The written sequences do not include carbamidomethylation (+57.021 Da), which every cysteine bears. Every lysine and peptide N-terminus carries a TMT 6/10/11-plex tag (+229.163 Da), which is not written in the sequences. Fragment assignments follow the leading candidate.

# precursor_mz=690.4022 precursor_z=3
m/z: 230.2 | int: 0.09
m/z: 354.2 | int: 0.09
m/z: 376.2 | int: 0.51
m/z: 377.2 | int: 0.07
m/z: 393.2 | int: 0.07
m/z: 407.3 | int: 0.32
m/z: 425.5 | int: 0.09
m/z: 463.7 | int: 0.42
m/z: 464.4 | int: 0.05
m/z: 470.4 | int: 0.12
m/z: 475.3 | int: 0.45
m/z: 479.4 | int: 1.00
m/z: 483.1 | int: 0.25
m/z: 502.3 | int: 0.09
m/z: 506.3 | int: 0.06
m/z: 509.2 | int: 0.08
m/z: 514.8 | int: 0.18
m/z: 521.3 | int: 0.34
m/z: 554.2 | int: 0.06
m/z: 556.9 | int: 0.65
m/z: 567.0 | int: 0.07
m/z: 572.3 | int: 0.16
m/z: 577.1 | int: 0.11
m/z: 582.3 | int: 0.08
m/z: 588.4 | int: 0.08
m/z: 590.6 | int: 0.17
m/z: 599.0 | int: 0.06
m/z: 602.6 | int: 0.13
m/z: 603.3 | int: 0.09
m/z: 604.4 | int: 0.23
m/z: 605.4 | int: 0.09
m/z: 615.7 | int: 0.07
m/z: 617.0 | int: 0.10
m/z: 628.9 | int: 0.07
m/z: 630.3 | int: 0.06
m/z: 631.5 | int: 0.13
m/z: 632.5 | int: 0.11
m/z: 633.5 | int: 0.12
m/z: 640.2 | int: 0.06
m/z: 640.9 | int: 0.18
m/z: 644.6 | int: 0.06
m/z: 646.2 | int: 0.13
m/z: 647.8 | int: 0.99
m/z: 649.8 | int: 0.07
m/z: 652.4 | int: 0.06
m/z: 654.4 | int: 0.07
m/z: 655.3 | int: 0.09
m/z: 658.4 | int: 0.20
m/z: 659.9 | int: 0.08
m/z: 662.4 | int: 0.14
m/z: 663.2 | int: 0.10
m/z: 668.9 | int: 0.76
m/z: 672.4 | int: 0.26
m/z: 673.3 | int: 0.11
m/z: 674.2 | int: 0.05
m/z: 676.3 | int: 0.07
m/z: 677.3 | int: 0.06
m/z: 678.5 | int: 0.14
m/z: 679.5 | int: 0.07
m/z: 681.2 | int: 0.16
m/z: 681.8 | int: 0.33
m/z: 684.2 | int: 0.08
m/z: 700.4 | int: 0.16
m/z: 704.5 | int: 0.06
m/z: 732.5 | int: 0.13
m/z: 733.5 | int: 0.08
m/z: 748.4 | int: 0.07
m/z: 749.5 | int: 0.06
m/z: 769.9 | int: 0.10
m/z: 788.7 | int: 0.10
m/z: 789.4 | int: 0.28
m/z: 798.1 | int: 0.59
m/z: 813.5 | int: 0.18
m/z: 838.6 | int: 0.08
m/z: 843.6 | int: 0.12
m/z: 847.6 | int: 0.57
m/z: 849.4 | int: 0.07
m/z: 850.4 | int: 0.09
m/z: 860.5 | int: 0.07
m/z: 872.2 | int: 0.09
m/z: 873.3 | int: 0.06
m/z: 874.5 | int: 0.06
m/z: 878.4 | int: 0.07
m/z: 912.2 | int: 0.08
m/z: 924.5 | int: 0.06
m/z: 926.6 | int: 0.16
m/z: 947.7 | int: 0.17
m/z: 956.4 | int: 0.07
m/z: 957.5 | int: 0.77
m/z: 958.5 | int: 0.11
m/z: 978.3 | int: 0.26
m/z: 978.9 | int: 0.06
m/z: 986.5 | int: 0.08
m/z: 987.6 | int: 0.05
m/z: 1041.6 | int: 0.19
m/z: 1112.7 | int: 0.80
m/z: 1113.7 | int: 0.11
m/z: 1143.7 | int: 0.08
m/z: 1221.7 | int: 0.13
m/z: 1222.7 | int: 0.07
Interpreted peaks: 376.2: y(1); 475.3: y(2); 604.4: y(3); 732.5: y(4); 789.4: y(5); 860.5: y(6); 957.5: y(7); 479.4: y(7)^2+; 514.8: y(8)^2+; 1143.7: y(9); 628.9: y(10)^2+; 700.4: b(5); 813.5: b(6); 407.3: b(6)^2+; 926.6: b(7); 1041.6: b(8); 521.3: b(8)^2+; 1112.7: b(9); 556.9: b(9)^2+; 640.9: b(11)^2+; 798.1: b(14)^2+; 847.6: b(15)^2+; 838.6: b(15)-18^2+; 672.4: a(5); 572.3: b(4) or y(9)^2+; 377.2: y(1) 13C; 958.5: y(7) 13C; 1113.7: b(9) 13C
Top hit: SVGVQLLDAPAGQEVK
Confidence: confident
Mods: only the fixed ones; Elemental formula: C86[13C]8H159N21[15N]2O28; Mass error: -4.2 ppm; Explained intensity: 50%; Cleavage: one end was not made by the enzyme

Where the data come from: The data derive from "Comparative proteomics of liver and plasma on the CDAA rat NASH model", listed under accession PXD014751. The specimen is from Rattus norvegicus. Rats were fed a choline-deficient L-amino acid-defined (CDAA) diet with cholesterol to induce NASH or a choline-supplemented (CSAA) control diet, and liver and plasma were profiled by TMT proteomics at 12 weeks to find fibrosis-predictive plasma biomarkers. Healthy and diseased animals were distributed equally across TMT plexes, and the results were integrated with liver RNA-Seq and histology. Sample conditions: strain: Han Wistar (RjHan:WI); time: 12 weeks on diet; diet: CDAA and CSAA animals mixed in one TMT plex. Digestion of the proteins employed trypsin. Which instrument and fragmentation? Orbitrap Fusion Lumos and CID. Fragment m/z values are accurate only to about 0.5.